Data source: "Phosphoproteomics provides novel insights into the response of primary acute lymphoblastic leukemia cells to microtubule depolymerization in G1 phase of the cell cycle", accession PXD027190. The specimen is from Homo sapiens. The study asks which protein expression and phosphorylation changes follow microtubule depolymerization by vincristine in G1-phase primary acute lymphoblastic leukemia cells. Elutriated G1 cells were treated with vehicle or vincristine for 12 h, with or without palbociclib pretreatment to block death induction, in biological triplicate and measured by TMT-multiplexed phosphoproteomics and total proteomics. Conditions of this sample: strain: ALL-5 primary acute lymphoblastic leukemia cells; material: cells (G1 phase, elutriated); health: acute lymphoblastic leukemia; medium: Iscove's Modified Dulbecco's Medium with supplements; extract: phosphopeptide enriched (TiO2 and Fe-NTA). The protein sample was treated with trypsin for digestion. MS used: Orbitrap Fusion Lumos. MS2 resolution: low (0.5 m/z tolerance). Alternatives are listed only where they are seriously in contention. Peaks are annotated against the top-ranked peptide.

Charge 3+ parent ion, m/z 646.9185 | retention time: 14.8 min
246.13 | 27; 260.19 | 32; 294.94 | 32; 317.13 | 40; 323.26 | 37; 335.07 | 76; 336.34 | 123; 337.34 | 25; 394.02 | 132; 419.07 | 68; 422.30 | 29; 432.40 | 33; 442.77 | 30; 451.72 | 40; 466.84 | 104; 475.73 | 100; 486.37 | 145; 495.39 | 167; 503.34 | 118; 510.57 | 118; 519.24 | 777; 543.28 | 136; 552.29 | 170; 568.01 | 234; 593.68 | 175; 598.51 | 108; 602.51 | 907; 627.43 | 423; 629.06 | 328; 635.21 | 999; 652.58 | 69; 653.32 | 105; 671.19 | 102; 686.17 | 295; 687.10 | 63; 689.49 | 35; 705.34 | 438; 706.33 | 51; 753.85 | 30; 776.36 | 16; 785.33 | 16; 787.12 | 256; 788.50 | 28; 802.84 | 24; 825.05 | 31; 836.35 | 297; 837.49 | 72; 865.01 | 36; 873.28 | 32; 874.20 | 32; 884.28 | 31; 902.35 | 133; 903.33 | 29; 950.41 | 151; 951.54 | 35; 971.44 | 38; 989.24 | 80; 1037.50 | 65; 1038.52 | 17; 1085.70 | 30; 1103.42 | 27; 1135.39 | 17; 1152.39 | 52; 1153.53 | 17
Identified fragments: 260.19 (y_4++) | 335.07 (y_2) | 422.30 (y_3) | 442.77 (y_7-H2O++) | 451.72 (y_7++) | 466.84 (b_7-H2O++) | 475.73 (b_7++) | 486.37 (y_8-H2O++) | 495.39 (y_8++) | 503.34 (b_3 or y_9-H3PO4++) | 519.24 (y_4) | 543.28 (y_9-H2O++) | 552.29 (y_9++) | 568.01 (b_9-H2O++) | 627.43 (b_10++) | 686.17 (y_5) | 687.10 (y_5 M+1) | 705.34 (b_5) | 706.33 (b_5 M+1) | 753.85 (b_13-H3PO4++) | 836.35 (b_6) | 837.49 (b_6 M+1) | 884.28 (y_7-H2O) | 902.35 (y_7) | 903.33 (y_7 M+1) | 950.41 (b_7) | 951.54 (b_7 M+1) | 989.24 (y_8) | 1037.50 (b_8) | 1038.52 (b_8 M+1) | 1103.42 (y_9) | 1152.39 (b_9) | 1153.53 (b_9 M+1)
Interpretation: [TMT6plex]-SDASDMNSDTS[Phospho]PSC[Carbamidomethyl]R
Chance of being right: 98%
Mods: a TMT 6/10/11-plex tag on the N-terminus, phosphorylation on S11 and carbamidomethylation on C14
Monoisotopic mass: 1937.7335 Da
Precursor mass error: +0.1 ppm
Matched intensity: 53%
Organism: Homo sapiens
Neutral mass: 1937.734 Da
Order taken from the database: S1-D5, C14-R15